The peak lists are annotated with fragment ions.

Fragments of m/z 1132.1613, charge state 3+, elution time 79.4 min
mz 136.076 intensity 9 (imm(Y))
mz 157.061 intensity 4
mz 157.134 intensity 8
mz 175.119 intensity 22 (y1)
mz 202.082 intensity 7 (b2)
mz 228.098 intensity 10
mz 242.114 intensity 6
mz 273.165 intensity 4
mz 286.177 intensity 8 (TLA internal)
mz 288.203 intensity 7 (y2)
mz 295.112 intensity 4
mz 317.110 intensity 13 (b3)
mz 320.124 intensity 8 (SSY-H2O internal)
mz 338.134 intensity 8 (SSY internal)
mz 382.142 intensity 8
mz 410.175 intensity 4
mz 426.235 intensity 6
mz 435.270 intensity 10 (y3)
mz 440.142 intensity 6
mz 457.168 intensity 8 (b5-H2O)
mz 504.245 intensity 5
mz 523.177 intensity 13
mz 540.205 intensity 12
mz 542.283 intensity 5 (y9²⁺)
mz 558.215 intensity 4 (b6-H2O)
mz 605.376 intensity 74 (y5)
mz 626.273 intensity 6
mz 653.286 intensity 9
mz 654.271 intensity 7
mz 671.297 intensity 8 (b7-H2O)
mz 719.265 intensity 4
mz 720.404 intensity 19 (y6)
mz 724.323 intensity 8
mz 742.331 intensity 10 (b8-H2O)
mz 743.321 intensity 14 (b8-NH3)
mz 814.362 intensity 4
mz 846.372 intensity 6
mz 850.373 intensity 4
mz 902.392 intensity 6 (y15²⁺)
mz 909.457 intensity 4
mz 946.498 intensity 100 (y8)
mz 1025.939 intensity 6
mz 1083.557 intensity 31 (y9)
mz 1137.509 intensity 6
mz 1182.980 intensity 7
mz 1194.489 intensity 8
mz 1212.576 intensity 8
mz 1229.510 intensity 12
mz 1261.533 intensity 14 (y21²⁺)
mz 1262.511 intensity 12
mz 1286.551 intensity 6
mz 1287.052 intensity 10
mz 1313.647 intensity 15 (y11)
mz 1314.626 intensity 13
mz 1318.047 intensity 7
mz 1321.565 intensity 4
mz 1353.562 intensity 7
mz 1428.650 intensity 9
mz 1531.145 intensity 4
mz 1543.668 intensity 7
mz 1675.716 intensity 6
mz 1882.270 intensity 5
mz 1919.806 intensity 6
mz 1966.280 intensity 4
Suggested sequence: SNDGTTLAIASSYM[Oxidation]YEMDDTEHPEDGIFIR (0.75) or SNDGTTLAIASSYMYEM[Oxidation]DDTEHPEDGIFIR (0.25)
The peaks do not settle the modification site.
Protein: Mitotic checkpoint protein BUB3 (BUB3, O43684); Taxon: Homo sapiens; Observed mass: 3393.462 Da

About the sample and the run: The origin of the sample is Homo sapiens. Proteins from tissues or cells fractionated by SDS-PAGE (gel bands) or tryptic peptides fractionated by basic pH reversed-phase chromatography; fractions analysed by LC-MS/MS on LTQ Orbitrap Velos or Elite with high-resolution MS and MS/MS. Sample conditions: clinical group: histologically normal; time: adult; material: B cells; extract: basic reversed-phase peptide fractionation; method: basic reversed-phase fractionation, LTQ Orbitrap Elite; fraction: 09. Acquired with HCD fragmentation.